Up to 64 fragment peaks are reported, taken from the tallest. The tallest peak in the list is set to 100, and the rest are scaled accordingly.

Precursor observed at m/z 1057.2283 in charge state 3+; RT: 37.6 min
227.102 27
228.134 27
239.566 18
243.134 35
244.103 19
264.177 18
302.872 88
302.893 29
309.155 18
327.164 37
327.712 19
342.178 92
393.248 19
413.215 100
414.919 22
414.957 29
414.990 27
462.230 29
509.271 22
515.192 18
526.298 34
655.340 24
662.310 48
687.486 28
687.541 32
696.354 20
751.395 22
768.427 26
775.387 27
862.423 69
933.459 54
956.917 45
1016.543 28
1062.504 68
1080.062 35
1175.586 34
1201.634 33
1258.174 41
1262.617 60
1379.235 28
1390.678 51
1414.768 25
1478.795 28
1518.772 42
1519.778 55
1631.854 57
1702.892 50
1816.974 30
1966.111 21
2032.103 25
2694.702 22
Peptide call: NVQALEIELQSQ(deam)LALKQSLEASLAETEGR
Certainty: 0.60
Runners-up: NVQALEIELQ(deam)SQLALKQSLEASLAETEGR, probability 0.20; NVQALEIELQSQLALKQSLEASLAETEGR picked at isotope +1, probability 0.05
Protein match: Keratin, type I cytoskeletal 10 (KRT10, P13645) | Location: 371-399 | Neutral mass: 3168.663 Da
Fragment assignments under the best match:
228.134,internal VQ
243.134,internal LE
342.178,b3
413.215,b4
462.230,y4
509.271,b5-NH3
526.298,b5
655.340,b6
662.310,y6
751.395,b7-NH3
768.427,b7
775.387,y7
862.423,y8
933.459,y9
1016.543,y19++
1062.504,y10
1175.586,y11
1201.634,y22++
1258.174,y23++
1262.617,y12
1379.235,y25++
1390.678,y13
1414.768,y26++
1478.795,y27++
1518.772,y14
1519.778,y28-NH3++
1631.854,y15
1702.892,y16

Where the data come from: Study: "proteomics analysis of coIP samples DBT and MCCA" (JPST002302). This one is from Mus musculus. Recorded for this sample: genotype: wild type; treatment: IgG control pull-down. The peptides come from proteins digested with trypsin. These are HCD spectra acquired on Q Exactive.